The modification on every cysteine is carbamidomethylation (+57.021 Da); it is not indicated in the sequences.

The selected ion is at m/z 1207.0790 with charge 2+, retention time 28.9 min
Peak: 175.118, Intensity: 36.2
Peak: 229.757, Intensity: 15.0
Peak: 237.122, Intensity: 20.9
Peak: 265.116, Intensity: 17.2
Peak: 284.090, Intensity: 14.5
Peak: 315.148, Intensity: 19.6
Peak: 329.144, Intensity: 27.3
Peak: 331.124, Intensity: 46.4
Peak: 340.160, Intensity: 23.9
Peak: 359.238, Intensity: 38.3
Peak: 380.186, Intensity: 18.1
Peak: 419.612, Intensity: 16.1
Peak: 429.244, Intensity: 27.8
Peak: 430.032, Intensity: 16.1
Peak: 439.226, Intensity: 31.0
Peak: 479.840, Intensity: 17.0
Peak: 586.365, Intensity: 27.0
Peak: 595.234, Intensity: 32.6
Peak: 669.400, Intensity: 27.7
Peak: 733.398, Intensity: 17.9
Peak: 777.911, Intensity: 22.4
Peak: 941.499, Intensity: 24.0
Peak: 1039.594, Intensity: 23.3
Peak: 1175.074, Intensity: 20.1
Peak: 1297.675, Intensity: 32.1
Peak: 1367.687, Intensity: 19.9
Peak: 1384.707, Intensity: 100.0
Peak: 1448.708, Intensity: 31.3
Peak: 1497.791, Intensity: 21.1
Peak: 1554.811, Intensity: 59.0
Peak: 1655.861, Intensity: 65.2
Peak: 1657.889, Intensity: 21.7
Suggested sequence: YTTNDVTGISEEQNKM[Oxidation]NIAIR, probability 0.90
Theoretical neutral mass: 2412.1591 Da; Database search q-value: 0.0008; From protein: Alanine--tRNA ligase (alaS, A5FIP9); Protein positions: 273-293; Precursor neutral mass: 2412.143 Da
Fragment ions:
Peak: 175.118, Intensity: 36.2 <y1>
Peak: 229.757, Intensity: 15.0 <?>
Peak: 237.122, Intensity: 20.9 <a2>
Peak: 265.116, Intensity: 17.2 <b2>
Peak: 284.090, Intensity: 14.5 <?>
Peak: 315.148, Intensity: 19.6 <?>
Peak: 329.144, Intensity: 27.3 <int NDV>
Peak: 331.124, Intensity: 46.4 <int TND>
Peak: 340.160, Intensity: 23.9 <?>
Peak: 359.238, Intensity: 38.3 <y3>
Peak: 380.186, Intensity: 18.1 <?>
Peak: 419.612, Intensity: 16.1 <?>
Peak: 429.244, Intensity: 27.8 <?>
Peak: 430.032, Intensity: 16.1 <?>
Peak: 439.226, Intensity: 31.0 <?>
Peak: 479.840, Intensity: 17.0 <?>
Peak: 586.365, Intensity: 27.0 <y5>
Peak: 595.234, Intensity: 32.6 <b5>
Peak: 669.400, Intensity: 27.7 <y6-CH4SO>
Peak: 733.398, Intensity: 17.9 <y6>
Peak: 777.911, Intensity: 22.4 <?>
Peak: 941.499, Intensity: 24.0 <?>
Peak: 1039.594, Intensity: 23.3 <y9-CH4SO>
Peak: 1175.074, Intensity: 20.1 <prec-CH4SO^2>
Peak: 1297.675, Intensity: 32.1 <y11-CH4SO>
Peak: 1367.687, Intensity: 19.9 <?>
Peak: 1384.707, Intensity: 100.0 <y12-CH4SO>
Peak: 1448.708, Intensity: 31.3 <y12>
Peak: 1497.791, Intensity: 21.1 <y13-CH4SO>
Peak: 1554.811, Intensity: 59.0 <y14-CH4SO>
Peak: 1655.861, Intensity: 65.2 <y15-CH4SO>
Peak: 1657.889, Intensity: 21.7 <?>

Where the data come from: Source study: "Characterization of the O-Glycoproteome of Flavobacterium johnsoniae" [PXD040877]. Sampled organism(s): Flavobacterium johnsoniae UW101. Experimental condition: strain: UW101; material: soluble fraction; extract: SDS-PAGE gel bands, trypsin digest. Proteins were cut into peptides with trypsin. Tandem mass spectra were obtained on Orbitrap Fusion Lumos.